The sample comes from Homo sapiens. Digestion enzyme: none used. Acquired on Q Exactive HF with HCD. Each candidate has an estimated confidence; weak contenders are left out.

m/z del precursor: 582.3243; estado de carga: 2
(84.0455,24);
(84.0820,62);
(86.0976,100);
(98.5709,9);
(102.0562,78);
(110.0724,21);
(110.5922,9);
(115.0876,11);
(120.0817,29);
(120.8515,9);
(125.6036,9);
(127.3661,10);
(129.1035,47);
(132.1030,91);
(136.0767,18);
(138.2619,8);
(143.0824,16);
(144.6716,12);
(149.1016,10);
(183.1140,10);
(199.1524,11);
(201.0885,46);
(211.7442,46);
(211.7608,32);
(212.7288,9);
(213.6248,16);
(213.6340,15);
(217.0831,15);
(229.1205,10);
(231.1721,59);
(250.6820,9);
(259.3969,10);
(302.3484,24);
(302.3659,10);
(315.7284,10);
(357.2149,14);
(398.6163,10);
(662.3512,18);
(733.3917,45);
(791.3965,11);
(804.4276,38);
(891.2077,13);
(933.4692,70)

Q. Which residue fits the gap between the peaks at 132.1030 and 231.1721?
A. The peaks are 99.0691 apart, matching valine (V) with residue mass 99.0684.

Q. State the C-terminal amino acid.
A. Leucine or isoleucine [L/I].

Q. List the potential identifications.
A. KEVYAAAAEVL (confidence 0.99)

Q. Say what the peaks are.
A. 84.0455 (imm E-H2O), 84.0820 (imm K-NH3), 86.0976 (imm L/I), 102.0562 (imm E), 115.0876 (int AA-CO), 132.1030 (y1), 136.0767 (imm Y), 143.0824 (int AA), 201.0885 (int AE), 229.1205 (int EV), 231.1721 (y2), 357.2149 (b3), 662.3512 (b6), 733.3917 (b7), 804.4276 (b8), 933.4692 (b9)

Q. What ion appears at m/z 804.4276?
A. Assignment for m/z 804.4276: b8, i.e. the first 8 residues (KEVYAAAA), charge 1+.